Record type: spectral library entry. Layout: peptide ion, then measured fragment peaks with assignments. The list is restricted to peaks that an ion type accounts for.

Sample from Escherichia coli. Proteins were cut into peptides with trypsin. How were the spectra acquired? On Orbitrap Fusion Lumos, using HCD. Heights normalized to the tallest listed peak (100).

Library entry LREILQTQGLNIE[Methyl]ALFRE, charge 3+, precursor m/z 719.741
```text
199.1812(11) [internal IL-CO],
227.1762(13) [internal IL],
304.1628(14) [y2],
451.2321(26) [y3],
482.7844(8) [b8-H2O^2+],
512.3215(9) [b4],
520.3004(22) [b9^2+],
564.3162(23) [y4],
576.8428(15) [b10^2+],
624.8588(7) [b11-H2O^2+],
625.4056(19) [b5],
633.8644(25) [b11^2+],
635.3535(49) [y5],
681.8974(6) [b12-NH3^2+],
690.4067(50) [b12^2+],
713.7385(15) [precursor-H2O^3+],
714.0685(36) [precursor-NH3^3+],
753.4649(29) [b6],
761.9365(14) [b13^2+],
778.4125(100) [y6],
788.9423(6) [b14-NH3^2+],
797.4550(12) [b14^2+],
853.9967(13) [b15^2+],
891.4964(32) [y7],
927.5311(6) [b16^2+],
982.5715(21) [b8],
1005.5394(55) [y8],
1039.5929(28) [b9],
1118.6237(6) [y9],
1152.6768(17) [b10],
1175.6454(32) [y10],
1266.7207(17) [b11],
1379.8042(7) [b12]
```
Conf.: 90%